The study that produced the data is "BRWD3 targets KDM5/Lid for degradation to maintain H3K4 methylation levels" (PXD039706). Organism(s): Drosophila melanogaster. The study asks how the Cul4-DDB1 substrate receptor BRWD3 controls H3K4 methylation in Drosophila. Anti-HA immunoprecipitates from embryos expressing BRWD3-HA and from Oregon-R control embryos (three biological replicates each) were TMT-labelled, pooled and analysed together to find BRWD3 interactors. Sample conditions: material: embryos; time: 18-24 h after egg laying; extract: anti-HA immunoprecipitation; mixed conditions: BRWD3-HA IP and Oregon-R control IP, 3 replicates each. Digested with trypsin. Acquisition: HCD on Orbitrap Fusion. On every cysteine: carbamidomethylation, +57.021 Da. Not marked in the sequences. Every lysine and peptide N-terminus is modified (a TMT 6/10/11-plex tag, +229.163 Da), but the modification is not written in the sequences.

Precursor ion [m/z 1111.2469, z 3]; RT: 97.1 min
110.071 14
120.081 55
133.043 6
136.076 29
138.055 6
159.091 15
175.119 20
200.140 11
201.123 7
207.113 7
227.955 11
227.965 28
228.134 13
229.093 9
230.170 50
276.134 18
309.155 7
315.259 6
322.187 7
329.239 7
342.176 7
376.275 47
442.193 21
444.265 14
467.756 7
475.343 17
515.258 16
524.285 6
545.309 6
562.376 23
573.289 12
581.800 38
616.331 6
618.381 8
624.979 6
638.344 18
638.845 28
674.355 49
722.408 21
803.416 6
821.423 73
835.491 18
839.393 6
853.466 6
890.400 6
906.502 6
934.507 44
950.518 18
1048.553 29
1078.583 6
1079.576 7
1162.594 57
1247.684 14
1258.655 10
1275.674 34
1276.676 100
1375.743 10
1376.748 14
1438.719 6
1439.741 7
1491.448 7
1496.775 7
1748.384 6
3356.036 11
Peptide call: VDTEFINNIYGSFQVVPTQDLCSVK
Estimated confidence: secure
Modifications: only the fixed ones | Elemental formula: C144[13C]8H237N33[15N]2O46S | Share of listed intensity explained: 76% | Protein match: m7GpppX diphosphatase (Dcps, Q9VNH5) | Position in protein: 84-108 | Taxon: Drosophila melanogaster | Precursor neutral mass: 3330.719 Da | Residues the ladder does not order: Y10-V15, P17-T18
Matched peaks:
y1: 376.275
y2: 475.343
y3: 562.376
y4: 722.408
y5: 835.491
y6: 950.518
y7: 1078.583
y9: 1276.676
y9++: 638.845
y10: 1375.743
b1: 329.239
b2: 444.265
b3: 545.309
b4: 674.355
b5: 821.423
b6: 934.507
b7: 1048.553
b8: 1162.594
b9: 1275.674
y8-NH3++: 581.800
b5-H2O: 803.416
b9-NH3: 1258.655
a9: 1247.684
internal IN-CO: 200.140
internal IN: 228.134
internal NN: 229.093
internal FQ: 276.134
internal INN: 342.176
internal PTQD: 442.193
imm F: 120.081
imm C(cam): 133.043
imm Y: 136.076
tag ion: 230.170
y10 M+1: 1376.748